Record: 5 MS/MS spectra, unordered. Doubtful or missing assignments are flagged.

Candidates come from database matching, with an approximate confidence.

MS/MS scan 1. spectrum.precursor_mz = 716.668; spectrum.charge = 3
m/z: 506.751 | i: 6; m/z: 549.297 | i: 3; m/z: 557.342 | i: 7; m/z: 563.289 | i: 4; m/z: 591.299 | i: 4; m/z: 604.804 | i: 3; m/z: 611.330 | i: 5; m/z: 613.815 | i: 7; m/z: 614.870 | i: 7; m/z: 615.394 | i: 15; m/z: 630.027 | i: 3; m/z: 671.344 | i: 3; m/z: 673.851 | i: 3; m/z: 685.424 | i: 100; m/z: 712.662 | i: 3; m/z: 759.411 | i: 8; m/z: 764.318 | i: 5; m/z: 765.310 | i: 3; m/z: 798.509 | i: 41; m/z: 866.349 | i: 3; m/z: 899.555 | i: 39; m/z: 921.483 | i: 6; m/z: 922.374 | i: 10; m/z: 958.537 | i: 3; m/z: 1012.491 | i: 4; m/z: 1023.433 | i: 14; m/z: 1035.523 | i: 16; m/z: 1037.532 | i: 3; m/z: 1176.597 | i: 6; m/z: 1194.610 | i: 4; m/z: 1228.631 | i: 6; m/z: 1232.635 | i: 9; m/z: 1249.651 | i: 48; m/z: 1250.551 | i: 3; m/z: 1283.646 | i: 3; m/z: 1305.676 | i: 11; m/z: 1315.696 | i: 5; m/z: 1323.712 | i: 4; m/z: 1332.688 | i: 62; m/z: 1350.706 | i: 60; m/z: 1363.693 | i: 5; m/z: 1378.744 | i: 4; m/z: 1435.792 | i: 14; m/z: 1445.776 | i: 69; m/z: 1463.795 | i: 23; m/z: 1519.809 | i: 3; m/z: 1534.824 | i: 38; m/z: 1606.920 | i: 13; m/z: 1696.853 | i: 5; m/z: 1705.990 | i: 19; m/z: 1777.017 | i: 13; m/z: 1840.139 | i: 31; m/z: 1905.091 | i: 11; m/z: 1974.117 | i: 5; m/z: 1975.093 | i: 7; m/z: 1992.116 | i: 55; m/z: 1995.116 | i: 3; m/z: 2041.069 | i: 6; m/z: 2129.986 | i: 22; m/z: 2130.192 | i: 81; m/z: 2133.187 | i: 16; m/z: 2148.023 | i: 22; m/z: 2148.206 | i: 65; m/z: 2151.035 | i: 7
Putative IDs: unassigned
Measured neutral mass: 2146.982 Da

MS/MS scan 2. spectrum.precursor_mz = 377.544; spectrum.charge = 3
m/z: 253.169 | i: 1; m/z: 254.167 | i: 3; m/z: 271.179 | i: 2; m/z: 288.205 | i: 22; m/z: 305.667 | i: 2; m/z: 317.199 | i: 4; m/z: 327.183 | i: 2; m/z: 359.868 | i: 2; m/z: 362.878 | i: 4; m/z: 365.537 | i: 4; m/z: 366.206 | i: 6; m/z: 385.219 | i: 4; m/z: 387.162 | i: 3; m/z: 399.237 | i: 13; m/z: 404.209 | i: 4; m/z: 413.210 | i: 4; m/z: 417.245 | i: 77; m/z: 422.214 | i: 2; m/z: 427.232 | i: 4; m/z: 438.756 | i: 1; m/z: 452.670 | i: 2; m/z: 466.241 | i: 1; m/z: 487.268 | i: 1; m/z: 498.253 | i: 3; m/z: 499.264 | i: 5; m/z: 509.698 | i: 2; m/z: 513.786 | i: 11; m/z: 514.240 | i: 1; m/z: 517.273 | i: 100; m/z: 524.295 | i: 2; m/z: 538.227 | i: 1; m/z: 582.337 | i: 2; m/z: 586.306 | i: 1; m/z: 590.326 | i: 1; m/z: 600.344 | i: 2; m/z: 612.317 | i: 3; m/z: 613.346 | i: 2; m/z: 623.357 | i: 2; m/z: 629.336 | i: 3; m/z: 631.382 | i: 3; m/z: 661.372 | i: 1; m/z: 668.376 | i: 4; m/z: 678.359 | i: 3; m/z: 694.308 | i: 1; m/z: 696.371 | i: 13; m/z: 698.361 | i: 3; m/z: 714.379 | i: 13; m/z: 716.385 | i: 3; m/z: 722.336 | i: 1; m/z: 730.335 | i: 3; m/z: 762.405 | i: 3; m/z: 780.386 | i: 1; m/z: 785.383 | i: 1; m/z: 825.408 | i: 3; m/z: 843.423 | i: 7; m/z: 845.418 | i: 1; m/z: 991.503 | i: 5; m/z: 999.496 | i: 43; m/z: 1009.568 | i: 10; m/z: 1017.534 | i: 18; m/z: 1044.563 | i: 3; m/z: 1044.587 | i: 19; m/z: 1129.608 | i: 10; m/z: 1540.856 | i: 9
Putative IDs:
- LRDDK[+86.0368]ELR (prob. 0.90)
Measured neutral mass: 1129.610 Da; Stretches of unproven order: R2-D3, L7-R8
Annotated peaks:
m/z: 253.169 | i: 1 | ann: b2-17; m/z: 254.167 | i: 3 | ann: unassigned; m/z: 271.179 | i: 2 | ann: y2-17; m/z: 288.205 | i: 22 | ann: y2; m/z: 305.667 | i: 2 | ann: unassigned; m/z: 317.199 | i: 4 | ann: unassigned; m/z: 327.183 | i: 2 | ann: unassigned; m/z: 359.868 | i: 2 | ann: unassigned; m/z: 362.878 | i: 4 | ann: unassigned; m/z: 365.537 | i: 4 | ann: unassigned; m/z: 366.206 | i: 6 | ann: unassigned; m/z: 385.219 | i: 4 | ann: b3; m/z: 387.162 | i: 3 | ann: int RDD; m/z: 399.237 | i: 13 | ann: y3-18; m/z: 404.209 | i: 4 | ann: unassigned; m/z: 413.210 | i: 4 | ann: b6-18^2+; m/z: 417.245 | i: 77 | ann: y3; m/z: 422.214 | i: 2 | ann: b6^2+; m/z: 427.232 | i: 4 | ann: unassigned; m/z: 438.756 | i: 1 | ann: unassigned; m/z: 452.670 | i: 2 | ann: unassigned; m/z: 466.241 | i: 1 | ann: unassigned; m/z: 487.268 | i: 1 | ann: unassigned; m/z: 498.253 | i: 3 | ann: unassigned; m/z: 499.264 | i: 5 | ann: unassigned; m/z: 509.698 | i: 2 | ann: unassigned; m/z: 513.786 | i: 11 | ann: unassigned; m/z: 514.240 | i: 1 | ann: unassigned; m/z: 517.273 | i: 100 | ann: unassigned; m/z: 524.295 | i: 2 | ann: unassigned; m/z: 538.227 | i: 1 | ann: unassigned; m/z: 582.337 | i: 2 | ann: unassigned; m/z: 586.306 | i: 1 | ann: unassigned; m/z: 590.326 | i: 1 | ann: unassigned; m/z: 600.344 | i: 2 | ann: unassigned; m/z: 612.317 | i: 3 | ann: unassigned; m/z: 613.346 | i: 2 | ann: unassigned; m/z: 623.357 | i: 2 | ann: unassigned; m/z: 629.336 | i: 3 | ann: unassigned; m/z: 631.382 | i: 3 | ann: y4; m/z: 661.372 | i: 1 | ann: unassigned; m/z: 668.376 | i: 4 | ann: unassigned; m/z: 678.359 | i: 3 | ann: unassigned; m/z: 694.308 | i: 1 | ann: unassigned; m/z: 696.371 | i: 13 | ann: b5-18; m/z: 698.361 | i: 3 | ann: unassigned; m/z: 714.379 | i: 13 | ann: b5; m/z: 716.385 | i: 3 | ann: unassigned; m/z: 722.336 | i: 1 | ann: unassigned; m/z: 730.335 | i: 3 | ann: unassigned; m/z: 762.405 | i: 3 | ann: unassigned; m/z: 780.386 | i: 1 | ann: unassigned; m/z: 785.383 | i: 1 | ann: unassigned; m/z: 825.408 | i: 3 | ann: b6-18; m/z: 843.423 | i: 7 | ann: b6; m/z: 845.418 | i: 1 | ann: unassigned; m/z: 991.503 | i: 5 | ann: unassigned; m/z: 999.496 | i: 43 | ann: unassigned; m/z: 1009.568 | i: 10 | ann: unassigned; m/z: 1017.534 | i: 18 | ann: y7; m/z: 1044.563 | i: 3 | ann: unassigned; m/z: 1044.587 | i: 19 | ann: unassigned; m/z: 1129.608 | i: 10 | ann: unassigned; m/z: 1540.856 | i: 9 | ann: unassigned

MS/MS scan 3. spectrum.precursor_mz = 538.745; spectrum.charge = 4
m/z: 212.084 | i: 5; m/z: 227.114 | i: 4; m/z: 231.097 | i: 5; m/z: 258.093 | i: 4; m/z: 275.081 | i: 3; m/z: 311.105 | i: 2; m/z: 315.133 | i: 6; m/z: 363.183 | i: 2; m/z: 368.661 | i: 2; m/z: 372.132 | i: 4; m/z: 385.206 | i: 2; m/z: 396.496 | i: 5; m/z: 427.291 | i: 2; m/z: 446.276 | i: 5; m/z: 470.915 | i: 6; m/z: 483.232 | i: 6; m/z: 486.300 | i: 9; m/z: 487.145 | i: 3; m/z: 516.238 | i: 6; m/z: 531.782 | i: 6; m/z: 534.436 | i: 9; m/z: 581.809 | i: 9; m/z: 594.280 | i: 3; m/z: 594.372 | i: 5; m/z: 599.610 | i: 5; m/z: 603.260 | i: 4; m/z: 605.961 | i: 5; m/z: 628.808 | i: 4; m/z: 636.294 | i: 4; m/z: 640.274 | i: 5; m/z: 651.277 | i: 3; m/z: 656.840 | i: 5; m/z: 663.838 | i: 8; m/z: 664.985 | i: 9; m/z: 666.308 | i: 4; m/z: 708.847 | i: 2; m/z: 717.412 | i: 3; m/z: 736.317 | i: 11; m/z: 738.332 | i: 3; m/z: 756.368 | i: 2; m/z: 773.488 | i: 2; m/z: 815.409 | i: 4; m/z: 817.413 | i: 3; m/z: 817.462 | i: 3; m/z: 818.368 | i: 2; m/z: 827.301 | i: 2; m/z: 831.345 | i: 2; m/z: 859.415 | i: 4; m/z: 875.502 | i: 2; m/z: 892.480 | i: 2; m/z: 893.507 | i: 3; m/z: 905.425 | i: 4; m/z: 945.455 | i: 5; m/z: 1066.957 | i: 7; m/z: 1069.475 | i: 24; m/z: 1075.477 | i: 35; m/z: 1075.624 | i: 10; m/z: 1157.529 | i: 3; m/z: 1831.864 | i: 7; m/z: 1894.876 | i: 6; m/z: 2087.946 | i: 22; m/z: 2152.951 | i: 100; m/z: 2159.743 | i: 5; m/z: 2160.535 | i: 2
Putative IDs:
- C[+57.0215]PNC[+57.0215]GTHYK[+86.0368]LVPHQM[+15.9949]AH (prob. 0.40)
Measured neutral mass: 2150.951 Da
Annotated peaks:
m/z: 212.084 | i: 5 | ann: unassigned; m/z: 227.114 | i: 4 | ann: y2; m/z: 231.097 | i: 5 | ann: unassigned; m/z: 258.093 | i: 4 | ann: b2; m/z: 275.081 | i: 3 | ann: unassigned; m/z: 311.105 | i: 2 | ann: unassigned; m/z: 315.133 | i: 6 | ann: unassigned; m/z: 363.183 | i: 2 | ann: unassigned; m/z: 368.661 | i: 2 | ann: y6^2+; m/z: 372.132 | i: 4 | ann: b3; m/z: 385.206 | i: 2 | ann: unassigned; m/z: 396.496 | i: 5 | ann: unassigned; m/z: 427.291 | i: 2 | ann: unassigned; m/z: 446.276 | i: 5 | ann: unassigned; m/z: 470.915 | i: 6 | ann: unassigned; m/z: 483.232 | i: 6 | ann: unassigned; m/z: 486.300 | i: 9 | ann: unassigned; m/z: 487.145 | i: 3 | ann: unassigned; m/z: 516.238 | i: 6 | ann: unassigned; m/z: 531.782 | i: 6 | ann: unassigned; m/z: 534.436 | i: 9 | ann: unassigned; m/z: 581.809 | i: 9 | ann: y9^2+; m/z: 594.280 | i: 3 | ann: y14^3+; m/z: 594.372 | i: 5 | ann: unassigned; m/z: 599.610 | i: 5 | ann: unassigned; m/z: 603.260 | i: 4 | ann: unassigned; m/z: 605.961 | i: 5 | ann: unassigned; m/z: 628.808 | i: 4 | ann: unassigned; m/z: 636.294 | i: 4 | ann: unassigned; m/z: 640.274 | i: 5 | ann: unassigned; m/z: 651.277 | i: 3 | ann: unassigned; m/z: 656.840 | i: 5 | ann: unassigned; m/z: 663.838 | i: 8 | ann: unassigned; m/z: 664.985 | i: 9 | ann: unassigned; m/z: 666.308 | i: 4 | ann: b16^3+; m/z: 708.847 | i: 2 | ann: unassigned; m/z: 717.412 | i: 3 | ann: unassigned; m/z: 736.317 | i: 11 | ann: y6; m/z: 738.332 | i: 3 | ann: unassigned; m/z: 756.368 | i: 2 | ann: unassigned; m/z: 773.488 | i: 2 | ann: unassigned; m/z: 815.409 | i: 4 | ann: unassigned; m/z: 817.413 | i: 3 | ann: unassigned; m/z: 817.462 | i: 3 | ann: unassigned; m/z: 818.368 | i: 2 | ann: y7-17; m/z: 827.301 | i: 2 | ann: b7; m/z: 831.345 | i: 2 | ann: unassigned; m/z: 859.415 | i: 4 | ann: unassigned; m/z: 875.502 | i: 2 | ann: unassigned; m/z: 892.480 | i: 2 | ann: unassigned; m/z: 893.507 | i: 3 | ann: unassigned; m/z: 905.425 | i: 4 | ann: unassigned; m/z: 945.455 | i: 5 | ann: unassigned; m/z: 1066.957 | i: 7 | ann: unassigned; m/z: 1069.475 | i: 24 | ann: unassigned; m/z: 1075.477 | i: 35 | ann: unassigned; m/z: 1075.624 | i: 10 | ann: unassigned; m/z: 1157.529 | i: 3 | ann: unassigned; m/z: 1831.864 | i: 7 | ann: unassigned; m/z: 1894.876 | i: 6 | ann: y15; m/z: 2087.946 | i: 22 | ann: unassigned; m/z: 2152.951 | i: 100 | ann: unassigned; m/z: 2159.743 | i: 5 | ann: unassigned; m/z: 2160.535 | i: 2 | ann: unassigned

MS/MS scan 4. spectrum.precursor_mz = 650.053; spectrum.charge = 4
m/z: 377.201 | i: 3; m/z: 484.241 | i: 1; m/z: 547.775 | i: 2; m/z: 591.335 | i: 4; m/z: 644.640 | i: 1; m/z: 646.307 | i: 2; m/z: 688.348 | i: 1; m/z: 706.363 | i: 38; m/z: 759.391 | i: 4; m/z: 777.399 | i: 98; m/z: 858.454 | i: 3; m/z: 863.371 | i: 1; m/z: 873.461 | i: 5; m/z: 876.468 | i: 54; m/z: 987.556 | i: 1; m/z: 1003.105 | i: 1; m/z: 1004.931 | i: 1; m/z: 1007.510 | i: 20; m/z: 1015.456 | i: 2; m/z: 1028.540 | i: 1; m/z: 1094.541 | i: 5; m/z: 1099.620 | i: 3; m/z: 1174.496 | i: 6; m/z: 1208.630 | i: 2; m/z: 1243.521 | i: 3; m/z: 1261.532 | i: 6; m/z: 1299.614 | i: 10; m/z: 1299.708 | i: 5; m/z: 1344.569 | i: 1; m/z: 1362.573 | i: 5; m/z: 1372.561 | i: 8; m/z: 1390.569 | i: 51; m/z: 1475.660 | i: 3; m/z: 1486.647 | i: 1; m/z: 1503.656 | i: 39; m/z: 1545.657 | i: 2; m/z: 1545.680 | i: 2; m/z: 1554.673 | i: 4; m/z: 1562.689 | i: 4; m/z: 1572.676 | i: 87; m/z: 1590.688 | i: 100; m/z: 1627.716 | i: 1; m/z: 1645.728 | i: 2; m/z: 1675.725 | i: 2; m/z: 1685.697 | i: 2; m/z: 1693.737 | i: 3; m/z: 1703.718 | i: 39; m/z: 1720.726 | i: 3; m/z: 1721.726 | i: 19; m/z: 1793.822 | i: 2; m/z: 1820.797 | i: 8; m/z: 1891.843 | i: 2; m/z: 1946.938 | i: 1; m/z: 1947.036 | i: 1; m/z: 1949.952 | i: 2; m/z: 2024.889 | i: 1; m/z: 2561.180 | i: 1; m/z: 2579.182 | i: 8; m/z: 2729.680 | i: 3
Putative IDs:
- FHTVRDEEC[+57.0215]SELSMVADK[+86.0368]TEK (prob. 0.90)
Measured neutral mass: 2596.183 Da; Stretches of unproven order: F1-C9, T19-K21
Annotated peaks:
m/z: 377.201 | i: 3 | ann: y3; m/z: 484.241 | i: 1 | ann: unassigned; m/z: 547.775 | i: 2 | ann: y9^2+; m/z: 591.335 | i: 4 | ann: y4; m/z: 644.640 | i: 1 | ann: unassigned; m/z: 646.307 | i: 2 | ann: unassigned; m/z: 688.348 | i: 1 | ann: y5-18; m/z: 706.363 | i: 38 | ann: y5; m/z: 759.391 | i: 4 | ann: y6-18; m/z: 777.399 | i: 98 | ann: y6; m/z: 858.454 | i: 3 | ann: y7-18; m/z: 863.371 | i: 1 | ann: unassigned; m/z: 873.461 | i: 5 | ann: unassigned; m/z: 876.468 | i: 54 | ann: y7; m/z: 987.556 | i: 1 | ann: unassigned; m/z: 1003.105 | i: 1 | ann: unassigned; m/z: 1004.931 | i: 1 | ann: unassigned; m/z: 1007.510 | i: 20 | ann: y8; m/z: 1015.456 | i: 2 | ann: unassigned; m/z: 1028.540 | i: 1 | ann: unassigned; m/z: 1094.541 | i: 5 | ann: y9; m/z: 1099.620 | i: 3 | ann: unassigned; m/z: 1174.496 | i: 6 | ann: b9; m/z: 1208.630 | i: 2 | ann: unassigned; m/z: 1243.521 | i: 3 | ann: b10-18; m/z: 1261.532 | i: 6 | ann: b10; m/z: 1299.614 | i: 10 | ann: unassigned; m/z: 1299.708 | i: 5 | ann: unassigned; m/z: 1344.569 | i: 1 | ann: unassigned; m/z: 1362.573 | i: 5 | ann: a11; m/z: 1372.561 | i: 8 | ann: b11-18; m/z: 1390.569 | i: 51 | ann: b11; m/z: 1475.660 | i: 3 | ann: a12; m/z: 1486.647 | i: 1 | ann: unassigned; m/z: 1503.656 | i: 39 | ann: b12; m/z: 1545.657 | i: 2 | ann: unassigned; m/z: 1545.680 | i: 2 | ann: unassigned; m/z: 1554.673 | i: 4 | ann: unassigned; m/z: 1562.689 | i: 4 | ann: a13; m/z: 1572.676 | i: 87 | ann: b13-18; m/z: 1590.688 | i: 100 | ann: b13; m/z: 1627.716 | i: 1 | ann: unassigned; m/z: 1645.728 | i: 2 | ann: unassigned; m/z: 1675.725 | i: 2 | ann: unassigned; m/z: 1685.697 | i: 2 | ann: unassigned; m/z: 1693.737 | i: 3 | ann: a14; m/z: 1703.718 | i: 39 | ann: b14-18; m/z: 1720.726 | i: 3 | ann: unassigned; m/z: 1721.726 | i: 19 | ann: b14; m/z: 1793.822 | i: 2 | ann: unassigned; m/z: 1820.797 | i: 8 | ann: b15; m/z: 1891.843 | i: 2 | ann: b16; m/z: 1946.938 | i: 1 | ann: unassigned; m/z: 1947.036 | i: 1 | ann: unassigned; m/z: 1949.952 | i: 2 | ann: unassigned; m/z: 2024.889 | i: 1 | ann: unassigned; m/z: 2561.180 | i: 1 | ann: unassigned; m/z: 2579.182 | i: 8 | ann: unassigned; m/z: 2729.680 | i: 3 | ann: unassigned

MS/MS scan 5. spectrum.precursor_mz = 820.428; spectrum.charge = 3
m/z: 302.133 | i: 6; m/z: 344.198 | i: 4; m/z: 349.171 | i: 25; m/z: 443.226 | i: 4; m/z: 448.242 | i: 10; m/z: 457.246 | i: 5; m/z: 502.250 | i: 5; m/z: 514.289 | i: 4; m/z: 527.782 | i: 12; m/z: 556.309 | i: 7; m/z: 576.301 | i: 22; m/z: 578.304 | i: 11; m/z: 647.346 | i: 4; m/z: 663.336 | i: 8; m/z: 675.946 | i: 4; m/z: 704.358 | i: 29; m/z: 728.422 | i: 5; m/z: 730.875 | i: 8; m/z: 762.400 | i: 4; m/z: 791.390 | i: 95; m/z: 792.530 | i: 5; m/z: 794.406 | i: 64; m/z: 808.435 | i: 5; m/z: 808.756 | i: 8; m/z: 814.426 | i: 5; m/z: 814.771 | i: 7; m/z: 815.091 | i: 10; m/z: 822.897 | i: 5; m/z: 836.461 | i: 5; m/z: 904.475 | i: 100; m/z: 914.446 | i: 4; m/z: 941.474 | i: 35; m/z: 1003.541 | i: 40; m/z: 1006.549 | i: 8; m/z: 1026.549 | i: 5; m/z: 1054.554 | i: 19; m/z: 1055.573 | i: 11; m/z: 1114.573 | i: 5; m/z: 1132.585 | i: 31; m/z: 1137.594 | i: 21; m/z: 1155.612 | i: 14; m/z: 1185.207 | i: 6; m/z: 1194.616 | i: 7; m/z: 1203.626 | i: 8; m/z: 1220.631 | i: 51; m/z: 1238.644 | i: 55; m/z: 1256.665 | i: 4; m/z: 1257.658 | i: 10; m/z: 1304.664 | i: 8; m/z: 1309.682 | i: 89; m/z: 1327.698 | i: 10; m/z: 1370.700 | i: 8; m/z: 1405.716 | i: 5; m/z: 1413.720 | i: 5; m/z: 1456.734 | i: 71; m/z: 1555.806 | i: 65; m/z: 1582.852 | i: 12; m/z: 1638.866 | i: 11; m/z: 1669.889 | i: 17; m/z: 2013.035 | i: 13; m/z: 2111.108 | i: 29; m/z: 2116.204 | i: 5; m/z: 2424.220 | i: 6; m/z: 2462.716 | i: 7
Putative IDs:
- HIDDK[+86.0368]VFLTTAEVISQQVSDK (prob. 0.90)
Measured neutral mass: 2458.262 Da; Stretches of unproven order: H1-V6, S19-K21
Annotated peaks:
m/z: 302.133 | i: 6 | ann: int TAE; m/z: 344.198 | i: 4 | ann: unassigned; m/z: 349.171 | i: 25 | ann: y3; m/z: 443.226 | i: 4 | ann: int SQQV; m/z: 448.242 | i: 10 | ann: y4; m/z: 457.246 | i: 5 | ann: unassigned; m/z: 502.250 | i: 5 | ann: unassigned; m/z: 514.289 | i: 4 | ann: unassigned; m/z: 527.782 | i: 12 | ann: b8^2+; m/z: 556.309 | i: 7 | ann: unassigned; m/z: 576.301 | i: 22 | ann: y5; m/z: 578.304 | i: 11 | ann: b9^2+; m/z: 647.346 | i: 4 | ann: unassigned; m/z: 663.336 | i: 8 | ann: unassigned; m/z: 675.946 | i: 4 | ann: unassigned; m/z: 704.358 | i: 29 | ann: y6; m/z: 728.422 | i: 5 | ann: unassigned; m/z: 730.875 | i: 8 | ann: unassigned; m/z: 762.400 | i: 4 | ann: unassigned; m/z: 791.390 | i: 95 | ann: y7; m/z: 792.530 | i: 5 | ann: unassigned; m/z: 794.406 | i: 64 | ann: b6; m/z: 808.435 | i: 5 | ann: unassigned; m/z: 808.756 | i: 8 | ann: unassigned; m/z: 814.426 | i: 5 | ann: precursor-18^3+; m/z: 814.771 | i: 7 | ann: unassigned; m/z: 815.091 | i: 10 | ann: unassigned; m/z: 822.897 | i: 5 | ann: unassigned; m/z: 836.461 | i: 5 | ann: unassigned; m/z: 904.475 | i: 100 | ann: y8; m/z: 914.446 | i: 4 | ann: unassigned; m/z: 941.474 | i: 35 | ann: b7; m/z: 1003.541 | i: 40 | ann: y9; m/z: 1006.549 | i: 8 | ann: unassigned; m/z: 1026.549 | i: 5 | ann: unassigned; m/z: 1054.554 | i: 19 | ann: b8; m/z: 1055.573 | i: 11 | ann: unassigned; m/z: 1114.573 | i: 5 | ann: y10-18; m/z: 1132.585 | i: 31 | ann: y10; m/z: 1137.594 | i: 21 | ann: b9-18; m/z: 1155.612 | i: 14 | ann: b9; m/z: 1185.207 | i: 6 | ann: unassigned; m/z: 1194.616 | i: 7 | ann: unassigned; m/z: 1203.626 | i: 8 | ann: y11; m/z: 1220.631 | i: 51 | ann: unassigned; m/z: 1238.644 | i: 55 | ann: b10-18; m/z: 1256.665 | i: 4 | ann: b10; m/z: 1257.658 | i: 10 | ann: unassigned; m/z: 1304.664 | i: 8 | ann: y12; m/z: 1309.682 | i: 89 | ann: b11-18; m/z: 1327.698 | i: 10 | ann: b11; m/z: 1370.700 | i: 8 | ann: unassigned; m/z: 1405.716 | i: 5 | ann: y13; m/z: 1413.720 | i: 5 | ann: unassigned; m/z: 1456.734 | i: 71 | ann: b12; m/z: 1555.806 | i: 65 | ann: b13; m/z: 1582.852 | i: 12 | ann: unassigned; m/z: 1638.866 | i: 11 | ann: unassigned; m/z: 1669.889 | i: 17 | ann: unassigned; m/z: 2013.035 | i: 13 | ann: unassigned; m/z: 2111.108 | i: 29 | ann: b18; m/z: 2116.204 | i: 5 | ann: unassigned; m/z: 2424.220 | i: 6 | ann: unassigned; m/z: 2462.716 | i: 7 | ann: unassigned

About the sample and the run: Biological source: Mus musculus. Digestion: trypsin. The data come from timsTOF Pro. Processing: isotope clusters collapsed and converted to charge 1; other peaks left as measured.